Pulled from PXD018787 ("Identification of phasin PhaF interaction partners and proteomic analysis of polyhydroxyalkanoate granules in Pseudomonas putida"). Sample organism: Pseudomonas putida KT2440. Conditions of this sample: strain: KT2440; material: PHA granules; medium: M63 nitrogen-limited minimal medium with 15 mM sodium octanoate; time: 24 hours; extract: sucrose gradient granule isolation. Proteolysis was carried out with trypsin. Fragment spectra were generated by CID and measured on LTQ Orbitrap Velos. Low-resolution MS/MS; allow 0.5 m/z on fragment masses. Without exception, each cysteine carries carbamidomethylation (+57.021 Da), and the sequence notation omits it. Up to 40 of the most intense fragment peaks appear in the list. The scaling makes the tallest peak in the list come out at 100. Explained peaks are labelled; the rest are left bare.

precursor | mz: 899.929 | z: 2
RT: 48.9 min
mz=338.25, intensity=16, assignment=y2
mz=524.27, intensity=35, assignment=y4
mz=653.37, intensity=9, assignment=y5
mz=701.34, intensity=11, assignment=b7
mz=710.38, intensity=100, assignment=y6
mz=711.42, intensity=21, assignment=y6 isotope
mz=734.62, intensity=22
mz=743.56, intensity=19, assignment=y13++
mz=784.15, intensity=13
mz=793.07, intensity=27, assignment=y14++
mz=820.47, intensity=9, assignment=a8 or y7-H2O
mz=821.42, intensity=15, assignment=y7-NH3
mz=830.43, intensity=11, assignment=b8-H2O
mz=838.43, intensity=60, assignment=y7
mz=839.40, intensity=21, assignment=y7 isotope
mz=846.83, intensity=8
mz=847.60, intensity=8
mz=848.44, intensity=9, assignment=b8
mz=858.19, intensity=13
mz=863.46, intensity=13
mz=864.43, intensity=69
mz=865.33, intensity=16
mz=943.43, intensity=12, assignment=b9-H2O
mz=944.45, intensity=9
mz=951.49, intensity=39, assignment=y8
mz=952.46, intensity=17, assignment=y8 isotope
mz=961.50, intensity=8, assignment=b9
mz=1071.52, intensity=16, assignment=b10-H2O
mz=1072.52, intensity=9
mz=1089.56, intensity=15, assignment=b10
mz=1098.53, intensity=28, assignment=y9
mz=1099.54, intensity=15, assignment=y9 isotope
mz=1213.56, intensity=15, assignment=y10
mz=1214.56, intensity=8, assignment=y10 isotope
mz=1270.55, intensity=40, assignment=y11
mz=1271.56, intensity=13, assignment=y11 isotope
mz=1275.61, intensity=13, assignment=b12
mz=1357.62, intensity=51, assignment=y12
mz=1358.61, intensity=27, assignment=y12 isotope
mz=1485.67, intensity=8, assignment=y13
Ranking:
1) LTVQSGDFLQGEGEYR - 99%
Modified residues: none | Molecular formula: C78H119N21O28 | Monoisotopic mass: 1797.8533 Da | Cleavages seen: 12 of 15 | Source protein: Uncharacterized protein (PP_1849, Q88LS9) | Position in protein: 4-19